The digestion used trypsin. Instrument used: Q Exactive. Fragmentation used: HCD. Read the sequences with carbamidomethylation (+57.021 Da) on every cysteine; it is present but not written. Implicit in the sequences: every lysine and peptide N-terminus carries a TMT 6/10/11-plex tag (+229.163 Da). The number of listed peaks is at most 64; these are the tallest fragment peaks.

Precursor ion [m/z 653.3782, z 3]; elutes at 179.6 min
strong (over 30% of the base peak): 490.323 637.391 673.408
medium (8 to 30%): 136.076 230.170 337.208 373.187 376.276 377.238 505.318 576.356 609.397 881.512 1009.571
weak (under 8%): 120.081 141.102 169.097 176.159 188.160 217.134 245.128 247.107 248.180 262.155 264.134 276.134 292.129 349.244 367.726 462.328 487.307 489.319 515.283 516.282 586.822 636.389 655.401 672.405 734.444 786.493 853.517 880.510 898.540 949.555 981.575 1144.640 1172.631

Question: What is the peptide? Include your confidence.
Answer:
1. FLFPFQYLPAEK, 99%

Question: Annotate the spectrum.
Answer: 120.08 is immonium F | 136.08 is immonium Y | 141.10 is int PA-CO | 169.10 is int PA | 217.13 is int FP-CO | 230.17 is whole tag | 245.13 is int FP | 264.13 is int QY-CO | 276.13 is int FQ | 292.13 is int QY | 337.21 is y4++ | 349.24 is a1 | 373.19 is int PFQ | 376.28 is y1 | 377.24 is b1 | 462.33 is a2 | 487.31 is y2-H2O | 490.32 is b2 | 505.32 is y2 | 576.36 is y3 | 609.40 is a3 | 637.39 is b3 | 655.40 is y4-H2O | 673.41 is y4 | 734.44 is b4 | 786.49 is y5 | 853.52 is a5 | 881.51 is b5 | 949.56 is y6 | 981.58 is a6 | 1009.57 is b6 | 1144.64 is a7 | 1172.63 is b7

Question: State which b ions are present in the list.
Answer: b1, b2, b3, b4, b5, b6 and b7.

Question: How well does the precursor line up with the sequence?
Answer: Calc. m/z 653.3779, error +0.4 ppm.

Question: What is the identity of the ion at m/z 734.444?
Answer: Peak m/z 734.444 -> b4: the first 4 residues (FLFP), charge 1+.